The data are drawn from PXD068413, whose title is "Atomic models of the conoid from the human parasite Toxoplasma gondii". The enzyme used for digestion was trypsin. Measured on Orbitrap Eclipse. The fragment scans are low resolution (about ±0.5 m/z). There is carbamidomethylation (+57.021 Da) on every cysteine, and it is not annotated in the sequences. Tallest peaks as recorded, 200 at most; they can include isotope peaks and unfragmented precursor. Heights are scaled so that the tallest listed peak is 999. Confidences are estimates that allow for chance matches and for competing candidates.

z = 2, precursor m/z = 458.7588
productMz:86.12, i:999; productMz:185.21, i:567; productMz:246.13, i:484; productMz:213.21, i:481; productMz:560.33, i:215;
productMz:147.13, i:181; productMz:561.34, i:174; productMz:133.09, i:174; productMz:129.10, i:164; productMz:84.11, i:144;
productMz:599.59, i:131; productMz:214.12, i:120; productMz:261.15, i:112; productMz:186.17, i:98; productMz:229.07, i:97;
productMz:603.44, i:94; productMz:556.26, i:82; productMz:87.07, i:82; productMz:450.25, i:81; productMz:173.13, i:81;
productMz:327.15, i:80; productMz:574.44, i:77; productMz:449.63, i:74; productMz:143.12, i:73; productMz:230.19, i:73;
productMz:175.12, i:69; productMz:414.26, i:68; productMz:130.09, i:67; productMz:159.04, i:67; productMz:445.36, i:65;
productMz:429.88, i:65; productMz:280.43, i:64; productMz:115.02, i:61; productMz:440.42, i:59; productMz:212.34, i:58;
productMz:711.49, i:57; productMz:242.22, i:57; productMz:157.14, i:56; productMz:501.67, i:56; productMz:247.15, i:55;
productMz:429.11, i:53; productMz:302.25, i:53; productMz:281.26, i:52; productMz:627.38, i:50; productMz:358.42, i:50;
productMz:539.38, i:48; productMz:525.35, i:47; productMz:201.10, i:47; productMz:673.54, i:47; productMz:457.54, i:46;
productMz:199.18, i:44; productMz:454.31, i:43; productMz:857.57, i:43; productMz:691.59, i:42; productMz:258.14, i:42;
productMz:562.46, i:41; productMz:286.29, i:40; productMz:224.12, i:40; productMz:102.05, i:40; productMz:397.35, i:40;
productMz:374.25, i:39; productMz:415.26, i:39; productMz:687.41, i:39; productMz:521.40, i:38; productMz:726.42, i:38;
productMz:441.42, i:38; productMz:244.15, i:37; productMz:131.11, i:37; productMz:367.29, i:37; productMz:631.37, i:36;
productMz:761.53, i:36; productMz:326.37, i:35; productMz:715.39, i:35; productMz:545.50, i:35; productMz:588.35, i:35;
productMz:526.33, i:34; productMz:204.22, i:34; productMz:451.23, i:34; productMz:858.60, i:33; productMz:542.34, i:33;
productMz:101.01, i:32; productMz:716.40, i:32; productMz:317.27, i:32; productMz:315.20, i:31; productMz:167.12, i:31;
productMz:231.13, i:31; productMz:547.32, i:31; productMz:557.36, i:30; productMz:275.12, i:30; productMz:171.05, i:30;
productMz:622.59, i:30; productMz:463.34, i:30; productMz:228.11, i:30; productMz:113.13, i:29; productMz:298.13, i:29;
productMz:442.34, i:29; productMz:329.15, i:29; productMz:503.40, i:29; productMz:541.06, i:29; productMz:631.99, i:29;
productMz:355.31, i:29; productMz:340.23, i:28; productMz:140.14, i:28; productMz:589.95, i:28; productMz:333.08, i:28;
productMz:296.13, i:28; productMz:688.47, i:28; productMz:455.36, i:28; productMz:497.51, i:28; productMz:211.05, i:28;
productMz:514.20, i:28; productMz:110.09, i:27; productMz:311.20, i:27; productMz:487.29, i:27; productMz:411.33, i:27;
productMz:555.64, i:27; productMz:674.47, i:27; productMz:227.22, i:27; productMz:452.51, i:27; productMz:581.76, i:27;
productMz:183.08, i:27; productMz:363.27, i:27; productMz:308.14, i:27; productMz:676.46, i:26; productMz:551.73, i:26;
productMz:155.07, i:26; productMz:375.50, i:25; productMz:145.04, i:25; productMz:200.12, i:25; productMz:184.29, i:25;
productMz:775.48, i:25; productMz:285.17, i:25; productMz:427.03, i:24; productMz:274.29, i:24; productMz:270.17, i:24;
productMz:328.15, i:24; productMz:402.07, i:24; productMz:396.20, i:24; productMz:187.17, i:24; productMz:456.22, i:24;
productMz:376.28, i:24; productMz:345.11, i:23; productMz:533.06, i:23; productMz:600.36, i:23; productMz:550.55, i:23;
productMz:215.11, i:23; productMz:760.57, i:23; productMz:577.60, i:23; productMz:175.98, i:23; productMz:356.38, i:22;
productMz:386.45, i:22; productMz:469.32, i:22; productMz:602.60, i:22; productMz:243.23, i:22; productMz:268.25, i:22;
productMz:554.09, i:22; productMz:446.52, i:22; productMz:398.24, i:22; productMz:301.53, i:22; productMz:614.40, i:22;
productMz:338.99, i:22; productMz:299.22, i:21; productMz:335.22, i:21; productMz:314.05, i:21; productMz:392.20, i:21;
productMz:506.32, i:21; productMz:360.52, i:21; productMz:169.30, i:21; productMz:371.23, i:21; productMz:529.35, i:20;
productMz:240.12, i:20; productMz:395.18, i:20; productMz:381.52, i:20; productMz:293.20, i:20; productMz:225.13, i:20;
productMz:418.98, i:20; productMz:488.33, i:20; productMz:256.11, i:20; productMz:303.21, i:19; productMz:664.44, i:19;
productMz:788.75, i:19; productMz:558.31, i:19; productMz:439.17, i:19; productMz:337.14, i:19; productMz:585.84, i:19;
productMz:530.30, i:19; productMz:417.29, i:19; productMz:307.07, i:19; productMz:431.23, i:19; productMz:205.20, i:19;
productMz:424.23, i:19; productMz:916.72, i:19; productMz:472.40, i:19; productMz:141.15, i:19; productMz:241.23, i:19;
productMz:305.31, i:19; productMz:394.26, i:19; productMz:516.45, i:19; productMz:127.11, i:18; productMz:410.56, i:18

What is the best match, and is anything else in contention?
QTLEALGGK (confident)

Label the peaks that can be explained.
[(86.12, "immonium L/I"), (129.10, "y1-H2O"), (147.13, "y1"), (204.22, "y2"), (213.21, "b2-NH3"), (261.15, "y3"), (556.26, "y6-H2O")]

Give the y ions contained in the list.
y1, y2 and y3.